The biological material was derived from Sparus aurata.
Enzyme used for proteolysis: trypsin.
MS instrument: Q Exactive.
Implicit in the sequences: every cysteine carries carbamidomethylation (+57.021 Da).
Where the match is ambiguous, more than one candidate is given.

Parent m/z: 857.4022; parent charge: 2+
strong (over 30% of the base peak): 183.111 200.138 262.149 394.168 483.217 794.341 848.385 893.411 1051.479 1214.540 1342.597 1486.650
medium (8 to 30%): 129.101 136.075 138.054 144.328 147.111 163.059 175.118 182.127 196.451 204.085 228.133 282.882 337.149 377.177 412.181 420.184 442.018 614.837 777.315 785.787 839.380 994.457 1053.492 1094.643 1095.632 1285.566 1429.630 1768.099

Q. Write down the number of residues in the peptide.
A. Length: 17 residues.

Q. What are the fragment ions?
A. 175.118 y1 | 262.149 y2 | 377.177 y3 | 794.341 y7 | 893.411 y8 | 994.457 y9 | 1051.479 y10 | 1214.540 y11 | 1285.566 y12 | 1342.597 y13 | 1429.630 y14 | 1486.650 y15 | 228.133 b2 | 777.315 y7-NH3 | 412.181 b5-NH3 | 483.217 b6-NH3 | 200.138 a2 | 848.385 p-H2O^2 | 136.075 Imm-Y

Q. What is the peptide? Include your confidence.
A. QVGSGAYGTVCSAVDSR
Chance of being right: 90%

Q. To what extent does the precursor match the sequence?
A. With a calculated m/z of 857.3967, the error comes to +6.4 ppm.

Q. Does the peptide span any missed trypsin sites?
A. No missed cleavages.

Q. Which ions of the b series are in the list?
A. b2.